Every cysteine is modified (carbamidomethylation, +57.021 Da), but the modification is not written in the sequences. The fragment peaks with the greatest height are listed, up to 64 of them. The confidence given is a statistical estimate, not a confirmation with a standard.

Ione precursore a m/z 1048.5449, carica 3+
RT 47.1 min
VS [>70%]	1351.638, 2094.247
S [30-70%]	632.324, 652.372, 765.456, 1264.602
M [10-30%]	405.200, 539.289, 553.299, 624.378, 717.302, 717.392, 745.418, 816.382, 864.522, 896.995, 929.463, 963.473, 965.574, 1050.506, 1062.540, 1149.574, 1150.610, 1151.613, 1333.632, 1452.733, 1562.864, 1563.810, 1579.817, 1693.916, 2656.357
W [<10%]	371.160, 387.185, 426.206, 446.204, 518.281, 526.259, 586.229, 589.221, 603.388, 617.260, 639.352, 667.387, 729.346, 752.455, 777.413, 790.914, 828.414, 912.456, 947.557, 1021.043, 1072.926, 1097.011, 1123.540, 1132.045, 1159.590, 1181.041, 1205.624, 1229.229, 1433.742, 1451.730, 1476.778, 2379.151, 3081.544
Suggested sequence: LLVYYIVTGEQTAELVSDSVW(+31.99)LNIEEK (very likely)
Modified residues: dioxidation on W21; Chemical formula: C143H223N31O48; Calculated mass: 3142.5962 Da; Precursor error: +5.3 ppm; Intensity explained: 57%; Bond coverage: 16 of 26; Precursor neutral mass: 3142.613 Da; Stretches of unproven order: L1-Y5, G9-E10, Q11-E14, E25-K27
Peak labels:
y3 +EEK	405.200
y4 +I	518.281
y5 +N	632.324
y6 +L	745.418
y7 +W(+31.99)	963.473
y8 +V	1062.540
y9 +S	1149.574
y10 +D	1264.602
y11 +S	1351.638
y13 +LV	1563.810
y21	2379.151
b5	652.372
b6 +I	765.456
b7 +V	864.522
b8 +T	965.574
b10 +GE	1151.613
b15	1693.916
y3-H2O	387.185
y11-H2O	1333.632
y20-NH3++	1132.045
b8-H2O	947.557
b13-H2O	1433.742
a5	624.378
W(+31.99)LN internal	446.204
LVYY internal	539.289

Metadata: The sample analysed here came from Homo sapiens. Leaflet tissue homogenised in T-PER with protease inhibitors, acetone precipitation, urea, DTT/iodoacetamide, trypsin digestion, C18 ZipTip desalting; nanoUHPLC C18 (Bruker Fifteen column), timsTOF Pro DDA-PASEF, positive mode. Digestion enzyme: trypsin.